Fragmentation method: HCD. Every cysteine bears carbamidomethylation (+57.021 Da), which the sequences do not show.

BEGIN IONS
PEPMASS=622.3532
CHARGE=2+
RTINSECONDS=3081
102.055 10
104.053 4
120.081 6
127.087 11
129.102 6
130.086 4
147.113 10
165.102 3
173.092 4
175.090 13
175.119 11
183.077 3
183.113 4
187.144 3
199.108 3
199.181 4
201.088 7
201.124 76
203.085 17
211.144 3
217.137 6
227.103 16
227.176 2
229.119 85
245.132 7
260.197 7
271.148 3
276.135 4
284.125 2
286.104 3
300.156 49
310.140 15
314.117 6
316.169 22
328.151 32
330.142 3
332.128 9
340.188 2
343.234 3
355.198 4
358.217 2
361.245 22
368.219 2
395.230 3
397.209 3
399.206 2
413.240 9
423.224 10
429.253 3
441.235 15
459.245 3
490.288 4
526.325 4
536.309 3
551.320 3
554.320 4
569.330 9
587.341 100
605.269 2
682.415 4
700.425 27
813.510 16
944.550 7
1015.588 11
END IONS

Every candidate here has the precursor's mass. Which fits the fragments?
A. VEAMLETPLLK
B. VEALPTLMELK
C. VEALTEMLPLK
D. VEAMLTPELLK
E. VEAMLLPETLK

Answer: E

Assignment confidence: 0.99
Assignments:
| m/z | ion |
|---|---|
| 102.055 | imm. E |
| 104.053 | imm. M |
| 129.102 | y1-18 |
| 130.086 | y1-17 |
| 147.113 | y1 |
| 173.092 | internal EA-28 |
| 175.090 | internal AM-28 |
| 183.077 | internal EA-18 |
| 199.108 | internal PE-28 |
| 199.181 | internal LL-28 |
| 201.088 | internal EA |
| 201.124 | a2 |
| 203.085 | internal AM |
| 211.144 | internal LP |
| 217.137 | internal ML-28 |
| 227.103 | internal PE |
| 227.176 | internal LL |
| 229.119 | b2 |
| 245.132 | internal ML |
| 260.197 | y2 |
| 300.156 | b3 |
| 310.140 | internal PET-18 |
| 314.117 | internal EAM-18 |
| 316.169 | internal AML |
| 328.151 | internal PET |
| 332.128 | internal EAM |
| 340.188 | internal LPE |
| 343.234 | y3-18 |
| 358.217 | internal MLL |
| 361.245 | y3 |
| 429.253 | internal AMLL |
| 441.235 | internal LPET |
| 490.288 | y4 |
| 569.330 | y5-18 |
| 587.341 | y5 |
| 682.415 | y6-18 |
| 700.425 | y6 |
| 813.510 | y7 |
| 944.550 | y8 |
| 1015.588 | y9 |